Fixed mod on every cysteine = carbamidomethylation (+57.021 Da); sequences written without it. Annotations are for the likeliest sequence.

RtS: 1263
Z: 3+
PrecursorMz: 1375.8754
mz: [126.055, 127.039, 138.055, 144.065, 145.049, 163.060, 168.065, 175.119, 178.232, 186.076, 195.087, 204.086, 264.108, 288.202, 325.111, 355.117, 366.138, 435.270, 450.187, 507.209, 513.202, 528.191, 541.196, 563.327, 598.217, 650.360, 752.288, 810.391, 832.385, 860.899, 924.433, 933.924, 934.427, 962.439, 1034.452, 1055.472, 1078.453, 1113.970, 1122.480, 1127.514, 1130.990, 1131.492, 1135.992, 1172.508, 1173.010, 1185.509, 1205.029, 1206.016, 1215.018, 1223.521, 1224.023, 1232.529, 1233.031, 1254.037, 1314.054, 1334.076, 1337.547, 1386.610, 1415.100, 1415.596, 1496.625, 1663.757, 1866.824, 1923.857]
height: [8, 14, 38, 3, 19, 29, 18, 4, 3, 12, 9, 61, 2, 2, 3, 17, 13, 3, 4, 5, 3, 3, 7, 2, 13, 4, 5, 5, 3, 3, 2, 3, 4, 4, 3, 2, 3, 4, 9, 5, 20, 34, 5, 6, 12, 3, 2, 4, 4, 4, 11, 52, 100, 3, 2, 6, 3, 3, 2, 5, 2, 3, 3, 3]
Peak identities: 175.119 y1, 288.202 y2, 435.270 y3, 563.327 y4, 650.360 y5, 810.391 y6, 924.433 y7, 1663.757 y14, 832.385 y14++, 860.899 y15++, 195.087 b2, 355.117 b3, 541.196 b4, 598.217 b5, 752.288 b7, 1078.453 b10, 1337.547 b12, 513.202 a4, 138.055 oxonium HexNAc fragment, 144.065 oxonium HexNAc fragment, 168.065 oxonium HexNAc-2H2O, 186.076 oxonium HexNAc-H2O, 204.086 oxonium HexNAc, 366.138 oxonium HexHexNAc, 528.191 oxonium Hex2HexNAc, 1130.990 Y0++, 1232.529 Y1++, 1334.076 Y2++, 1415.100 Y3++, 1131.492 Y0++ isotope, 1233.031 Y1++ isotope, 1415.596 Y3++ isotope
Best candidate: GHCWGPGPTQCVN(+1864.63)CSQFLR
Confidence: 0.90
Theoretical neutral mass: 4124.6066 Da
Mass error: -0.5 ppm
Bonds covered: 13 of 18
Source protein: Receptor tyrosine-protein kinase erbB-2 (ERBB2, P04626)
Taxon: Homo sapiens
Observed mass: 4124.604 Da

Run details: The sample analysed here came from Homo sapiens. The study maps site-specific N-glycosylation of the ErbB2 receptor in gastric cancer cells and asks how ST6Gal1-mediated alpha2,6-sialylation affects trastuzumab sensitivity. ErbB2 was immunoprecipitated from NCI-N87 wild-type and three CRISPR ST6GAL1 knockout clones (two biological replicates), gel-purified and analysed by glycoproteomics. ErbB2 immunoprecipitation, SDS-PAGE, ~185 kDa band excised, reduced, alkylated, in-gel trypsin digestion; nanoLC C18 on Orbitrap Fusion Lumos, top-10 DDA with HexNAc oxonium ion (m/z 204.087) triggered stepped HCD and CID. The sample: material: ErbB2 immunoprecipitate, gel band. Protease for the digest: trypsin. Dissociation method: HCD.